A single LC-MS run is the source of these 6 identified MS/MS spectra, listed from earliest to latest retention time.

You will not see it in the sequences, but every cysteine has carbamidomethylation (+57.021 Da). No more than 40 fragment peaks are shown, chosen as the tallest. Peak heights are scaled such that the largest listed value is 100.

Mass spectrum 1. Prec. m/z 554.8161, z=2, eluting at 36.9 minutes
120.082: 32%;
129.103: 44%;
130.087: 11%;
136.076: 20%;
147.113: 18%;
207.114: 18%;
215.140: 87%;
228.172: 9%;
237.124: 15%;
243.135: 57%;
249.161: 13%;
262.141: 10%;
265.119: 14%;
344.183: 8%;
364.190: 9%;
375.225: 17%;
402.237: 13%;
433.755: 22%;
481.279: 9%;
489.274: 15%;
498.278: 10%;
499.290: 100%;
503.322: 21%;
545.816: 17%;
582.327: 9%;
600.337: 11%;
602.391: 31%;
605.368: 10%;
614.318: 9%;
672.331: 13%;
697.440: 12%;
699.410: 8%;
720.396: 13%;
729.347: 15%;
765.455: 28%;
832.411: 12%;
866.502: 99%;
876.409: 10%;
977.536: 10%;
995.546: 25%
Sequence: LETYVKLDK
Est. probability: 99%
Also possible: -
Precursor mass error: +0.1 ppm; Organism: Homo sapiens; Stretches of unproven order: none
Fragment matches: y1-H2O at 129.103, y1-NH3 at 130.087, Y immonium at 136.076, y1 at 147.113, a2 at 215.140, internal VK at 228.172, internal TY-CO at 237.124, b2 at 243.135, y2 at 262.141, internal TY at 265.119, b3 at 344.183, internal TYV at 364.190, y3 at 375.225, y7^2+ at 433.755, y8-H2O^2+ at 489.274, y8^2+ at 498.278, y4 at 503.322, p-H2O^2+ at 545.816, y5 at 602.391, y6 at 765.455, y7 at 866.502, y8-H2O at 977.536, y8 at 995.546

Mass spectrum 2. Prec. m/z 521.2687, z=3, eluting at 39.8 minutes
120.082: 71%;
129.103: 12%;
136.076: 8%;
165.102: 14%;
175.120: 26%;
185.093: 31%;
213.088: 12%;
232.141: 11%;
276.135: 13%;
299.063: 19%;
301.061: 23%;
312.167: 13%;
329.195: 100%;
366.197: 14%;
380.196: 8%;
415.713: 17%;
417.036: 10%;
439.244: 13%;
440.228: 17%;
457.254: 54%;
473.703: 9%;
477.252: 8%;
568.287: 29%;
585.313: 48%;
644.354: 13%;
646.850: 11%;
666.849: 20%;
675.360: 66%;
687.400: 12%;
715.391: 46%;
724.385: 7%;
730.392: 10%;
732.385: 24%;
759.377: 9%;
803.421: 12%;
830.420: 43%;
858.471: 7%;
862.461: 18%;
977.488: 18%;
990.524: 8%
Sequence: DPGYRGLAFQQPGR
Est. probability: 99%
Also possible: -
Precursor mass error: +2.9 ppm; Organism: Homo sapiens; Stretches of unproven order: D1-P2, Y4-L7
Fragment matches: F immonium at 120.082, Y immonium at 136.076, y3^2+ at 165.102, y1 at 175.120, a2 at 185.093, b2 at 213.088, y2 at 232.141, internal FQ at 276.135, y3-NH3 at 312.167, y3 at 329.195, b7^2+ at 380.196, b8^2+ at 415.713, y4-H2O at 439.244, y4-NH3 at 440.228, y4 at 457.254, y5-NH3 at 568.287, y5 at 585.313, internal PGYRGL at 644.354, y11^2+ at 646.850, y12-NH3^2+ at 666.849, y12^2+ at 675.360, y6 at 732.385, b7 at 759.377, y7 at 803.421, b8 at 830.420, b9 at 977.488

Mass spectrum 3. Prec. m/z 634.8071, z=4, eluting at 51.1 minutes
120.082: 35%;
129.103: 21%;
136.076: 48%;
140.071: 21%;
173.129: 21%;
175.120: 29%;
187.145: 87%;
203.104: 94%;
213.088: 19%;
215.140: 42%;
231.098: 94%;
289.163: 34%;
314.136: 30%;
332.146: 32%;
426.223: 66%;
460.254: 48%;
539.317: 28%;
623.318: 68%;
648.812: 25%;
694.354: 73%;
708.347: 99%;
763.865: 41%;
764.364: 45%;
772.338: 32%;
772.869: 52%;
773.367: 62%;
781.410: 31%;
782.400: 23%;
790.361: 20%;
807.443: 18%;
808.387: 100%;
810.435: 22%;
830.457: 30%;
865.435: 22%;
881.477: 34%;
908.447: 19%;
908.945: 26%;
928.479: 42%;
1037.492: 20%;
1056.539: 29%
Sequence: TETIEESLAEFTEQFNQLHNR
Est. probability: 90%
Also possible: -
Precursor mass error: +4.5 ppm; Organism: Homo sapiens; Stretches of unproven order: T1-E2, I4-E13, N16-L18
Fragment matches: F immonium at 120.082, y1 at 175.120, internal TI-CO at 187.145, a2 at 203.104, b2-H2O at 213.088, internal TI at 215.140, b2 at 231.098, y2 at 289.163, b3-H2O at 314.136, b3 at 332.146, y3 at 426.223, y11-H2O^2+ at 708.347, b7-H2O at 772.338, y12-H2O^2+ at 772.869, y12-NH3^2+ at 773.367, y6 at 781.410, y13-H2O^2+ at 808.387, y15-H2O^2+ at 908.447, y15-NH3^2+ at 908.945, y7 at 928.479, y17-H2O^2+ at 1037.492, y8 at 1056.539

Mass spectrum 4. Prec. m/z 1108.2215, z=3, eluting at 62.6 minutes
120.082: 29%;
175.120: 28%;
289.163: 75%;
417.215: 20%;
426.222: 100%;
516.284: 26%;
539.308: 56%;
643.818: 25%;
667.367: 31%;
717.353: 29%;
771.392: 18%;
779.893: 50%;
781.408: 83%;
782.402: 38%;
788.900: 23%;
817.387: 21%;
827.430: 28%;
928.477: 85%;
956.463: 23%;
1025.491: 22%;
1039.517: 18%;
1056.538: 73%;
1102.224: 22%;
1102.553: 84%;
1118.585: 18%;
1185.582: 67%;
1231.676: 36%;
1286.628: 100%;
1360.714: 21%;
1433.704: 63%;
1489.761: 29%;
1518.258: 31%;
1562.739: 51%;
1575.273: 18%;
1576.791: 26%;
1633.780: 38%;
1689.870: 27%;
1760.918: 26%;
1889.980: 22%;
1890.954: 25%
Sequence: FSLSVPRTETIEESLAEFTEQFNQLHNR
Est. probability: 99%
Also possible: -
Precursor mass error: +4.8 ppm; Organism: Homo sapiens; Stretches of unproven order: F1-T10
Fragment matches: F immonium at 120.082, y1 at 175.120, y2 at 289.163, b4-H2O at 417.215, y3 at 426.222, b5-H2O at 516.284, y4 at 539.308, y10^2+ at 643.818, y5 at 667.367, y11^2+ at 717.353, b14-H2O^2+ at 779.893, y6 at 781.408, b14^2+ at 788.900, y13^2+ at 817.387, y7 at 928.477, y8-NH3 at 1039.517, y8 at 1056.538, p-H2O^3+ at 1102.224, p-NH3^3+ at 1102.553, b10 at 1118.585, y9 at 1185.582, b11 at 1231.676, y10 at 1286.628, b12 at 1360.714, y11 at 1433.704, b13 at 1489.761, y12 at 1562.739, b14 at 1576.791, y13 at 1633.780, b15 at 1689.870, b16 at 1760.918

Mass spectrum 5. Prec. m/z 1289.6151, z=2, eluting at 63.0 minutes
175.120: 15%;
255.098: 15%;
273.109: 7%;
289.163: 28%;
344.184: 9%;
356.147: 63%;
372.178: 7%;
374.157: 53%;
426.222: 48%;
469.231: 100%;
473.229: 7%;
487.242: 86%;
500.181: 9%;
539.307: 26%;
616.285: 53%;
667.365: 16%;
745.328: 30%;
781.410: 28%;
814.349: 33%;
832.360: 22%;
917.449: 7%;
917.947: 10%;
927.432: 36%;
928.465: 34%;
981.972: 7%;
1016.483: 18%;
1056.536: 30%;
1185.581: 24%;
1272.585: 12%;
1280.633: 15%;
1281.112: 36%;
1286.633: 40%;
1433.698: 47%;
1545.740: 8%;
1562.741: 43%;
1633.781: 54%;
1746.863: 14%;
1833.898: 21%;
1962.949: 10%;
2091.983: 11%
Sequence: (ac)-TETIEESLAEFTEQFNQLHNR
Est. probability: 99%
Also possible: -
Precursor mass error: +6.7 ppm; Organism: Homo sapiens; Stretches of unproven order: T1-E2, Q14-F15
Fragment matches: y1 at 175.120, b2-H2O at 255.098, b2 at 273.109, y2 at 289.163, internal ETI at 344.184, b3-H2O at 356.147, internal IEE at 372.178, b3 at 374.157, y3 at 426.222, b4-H2O at 469.231, internal ETIE at 473.229, b4 at 487.242, y4 at 539.307, b5 at 616.285, y5 at 667.365, b6 at 745.328, y6 at 781.410, b7-H2O at 814.349, b7 at 832.360, y15^2+ at 917.449, y15^2+ iso1 at 917.947, b8-H2O at 927.432, y16^2+ at 981.972, b9 at 1016.483, y8 at 1056.536, y9 at 1185.581, y10 at 1286.633, y11 at 1433.698, y12 at 1562.741, y13 at 1633.781, y14 at 1746.863, y15 at 1833.898, y16 at 1962.949, y17 at 2091.983

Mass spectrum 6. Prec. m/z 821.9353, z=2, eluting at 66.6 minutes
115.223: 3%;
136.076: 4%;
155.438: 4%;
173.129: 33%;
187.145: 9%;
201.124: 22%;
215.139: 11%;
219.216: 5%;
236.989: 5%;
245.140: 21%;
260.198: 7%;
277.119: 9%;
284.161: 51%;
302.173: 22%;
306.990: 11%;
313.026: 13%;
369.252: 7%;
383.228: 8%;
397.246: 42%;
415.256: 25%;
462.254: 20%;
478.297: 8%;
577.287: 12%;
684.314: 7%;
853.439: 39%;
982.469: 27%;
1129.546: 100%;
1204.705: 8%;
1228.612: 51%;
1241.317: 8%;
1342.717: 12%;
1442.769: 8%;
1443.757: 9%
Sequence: SLTLVFEYLDSDLK
Est. probability: 99%
Also possible: -
Precursor mass error: +3.6 ppm; Organism: Homo sapiens; Stretches of unproven order: S1-L2, Y8-L9, S11-D12, L13-K14
Fragment matches: Y immonium at 136.076, a2 at 173.129, internal LT-CO at 187.145, b2 at 201.124, internal LT at 215.139, y2 at 260.198, internal FE at 277.119, b3-H2O at 284.161, b3 at 302.173, b4-H2O at 397.246, b4 at 415.256, y4 at 462.254, y5 at 577.287, y7 at 853.439, y8 at 982.469, y9 at 1129.546, y10 at 1228.612, y12 at 1442.769

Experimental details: Source species: Homo sapiens. Digestion enzyme: trypsin. Note that fragmentation was by HCD.